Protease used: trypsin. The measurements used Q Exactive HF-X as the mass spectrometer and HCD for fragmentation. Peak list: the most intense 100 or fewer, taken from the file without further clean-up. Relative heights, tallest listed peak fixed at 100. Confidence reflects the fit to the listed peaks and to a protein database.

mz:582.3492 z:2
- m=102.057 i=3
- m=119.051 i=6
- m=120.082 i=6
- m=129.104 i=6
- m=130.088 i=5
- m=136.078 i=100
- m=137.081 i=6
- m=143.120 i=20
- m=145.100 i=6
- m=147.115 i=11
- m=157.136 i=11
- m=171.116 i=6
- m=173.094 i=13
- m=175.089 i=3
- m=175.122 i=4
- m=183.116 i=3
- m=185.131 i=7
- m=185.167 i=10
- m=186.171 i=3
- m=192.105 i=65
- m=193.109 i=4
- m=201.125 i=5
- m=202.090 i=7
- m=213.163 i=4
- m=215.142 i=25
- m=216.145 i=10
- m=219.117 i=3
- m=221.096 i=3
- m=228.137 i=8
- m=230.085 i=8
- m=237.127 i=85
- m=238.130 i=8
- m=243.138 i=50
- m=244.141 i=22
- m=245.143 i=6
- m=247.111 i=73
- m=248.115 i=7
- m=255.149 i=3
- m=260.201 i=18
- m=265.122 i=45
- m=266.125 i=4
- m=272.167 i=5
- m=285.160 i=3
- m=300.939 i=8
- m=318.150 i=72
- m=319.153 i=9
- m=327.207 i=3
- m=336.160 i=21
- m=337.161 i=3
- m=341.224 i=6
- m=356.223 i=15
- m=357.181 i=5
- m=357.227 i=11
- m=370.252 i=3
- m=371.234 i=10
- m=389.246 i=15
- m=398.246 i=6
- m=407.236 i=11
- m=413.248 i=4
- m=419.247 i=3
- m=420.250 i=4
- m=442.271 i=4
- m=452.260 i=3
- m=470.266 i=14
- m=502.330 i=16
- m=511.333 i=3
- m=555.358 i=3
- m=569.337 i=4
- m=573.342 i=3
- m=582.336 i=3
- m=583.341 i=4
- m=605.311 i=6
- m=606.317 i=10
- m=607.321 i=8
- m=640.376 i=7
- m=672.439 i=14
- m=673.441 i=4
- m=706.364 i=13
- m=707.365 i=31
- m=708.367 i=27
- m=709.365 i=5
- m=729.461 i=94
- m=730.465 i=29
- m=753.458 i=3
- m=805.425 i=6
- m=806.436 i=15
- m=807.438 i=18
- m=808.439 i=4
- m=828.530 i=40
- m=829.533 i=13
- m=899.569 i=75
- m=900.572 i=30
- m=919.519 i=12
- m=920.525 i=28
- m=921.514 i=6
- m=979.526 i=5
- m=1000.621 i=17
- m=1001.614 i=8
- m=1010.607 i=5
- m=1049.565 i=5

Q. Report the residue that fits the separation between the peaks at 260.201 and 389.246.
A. The residue matching the gap of 129.045 is glutamate (E), residue mass 129.043.

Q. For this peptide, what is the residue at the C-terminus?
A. Residue: lysine (K).

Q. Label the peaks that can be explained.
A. 147.115 -> y1 +K | 260.201 -> y2 +L | 389.246 -> y3 +E | 502.330 -> y4 +I | 672.439 -> y6 +GI | 729.461 -> y7 +G | 828.530 -> y8 +V | 899.569 -> y9 +A | 1000.621 -> y10 +T | 265.122 -> b2 +YT | 336.160 -> b3 +A | 129.104 -> y1-H2O | 130.088 -> y1-NH3 | 371.234 -> y3-H2O | 247.111 -> b2-H2O | 318.150 -> b3-H2O | 237.127 -> a2 | 573.342 -> precursor-H2O²⁺ | 143.120 -> internal AV-CO | 145.100 -> internal TA-CO | 171.116 -> internal AV | 173.094 -> internal TA | 228.137 -> internal AVG | 272.167 -> internal TAV | 285.160 -> internal AVGG | 327.207 -> internal VGGI | 341.224 -> internal GGII | 413.248 -> internal GIIE | 102.057 -> imm E | 136.078 -> imm Y | 137.081 -> imm Y 13C | 238.130 -> a2 13C | 248.115 -> b2-H2O 13C | 266.125 -> b2 13C | 319.153 -> b3-H2O 13C | 337.161 -> b3 13C | 673.441 -> y6 13C | 730.465 -> y7 13C | 829.533 -> y8 13C | 900.572 -> y9 13C

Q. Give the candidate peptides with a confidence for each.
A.
1) YTAVGGIIELK, 0.99
Probably co-isolated: LELVTGEFPR, 2+, precursor 580.83. Ions: 175.122 -> y1 | 243.138 -> b2 | 356.223 -> b3 | 419.247 -> y3 | 605.311 -> y5 | 706.364 -> y6